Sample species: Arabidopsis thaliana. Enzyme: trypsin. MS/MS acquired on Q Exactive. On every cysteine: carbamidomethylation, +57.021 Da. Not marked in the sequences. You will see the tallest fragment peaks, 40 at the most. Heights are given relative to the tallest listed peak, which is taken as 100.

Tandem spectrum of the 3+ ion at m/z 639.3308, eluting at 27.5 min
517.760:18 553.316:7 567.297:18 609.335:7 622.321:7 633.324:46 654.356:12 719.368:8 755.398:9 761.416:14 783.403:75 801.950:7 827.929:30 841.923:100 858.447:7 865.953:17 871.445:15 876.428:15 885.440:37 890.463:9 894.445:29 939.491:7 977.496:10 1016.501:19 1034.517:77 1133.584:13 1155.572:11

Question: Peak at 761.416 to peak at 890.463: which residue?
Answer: A difference of 129.047 is observed; it matches glutamate (E), residue mass 129.043.

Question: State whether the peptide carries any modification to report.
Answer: The answer is no.

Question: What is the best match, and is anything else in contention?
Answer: RPGEITEVGSEIREESK - confident

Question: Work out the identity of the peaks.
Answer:
* 761.416 = y6+
* 890.463 = y7+
* 977.496 = y8+
* 1034.517 = y9+
* 517.760 = y9++
* 1133.584 = y10+
* 567.297 = y10++
* 553.316 = b5+
* 654.356 = b6+
* 783.403 = b7+
* 939.491 = b9+
* 1155.572 = b11+
* 841.923 = b15++
* 885.440 = b16++
* 1016.501 = y9-H2O+
* 871.445 = y16-H2O++
* 876.428 = b16-H2O++
* 633.324 = parent-H2O+++

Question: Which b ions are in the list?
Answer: b5, b6, b7, b9, b11, b15 and b16.

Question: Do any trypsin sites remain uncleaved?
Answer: Cleavage did not occur after R13; the total is 1.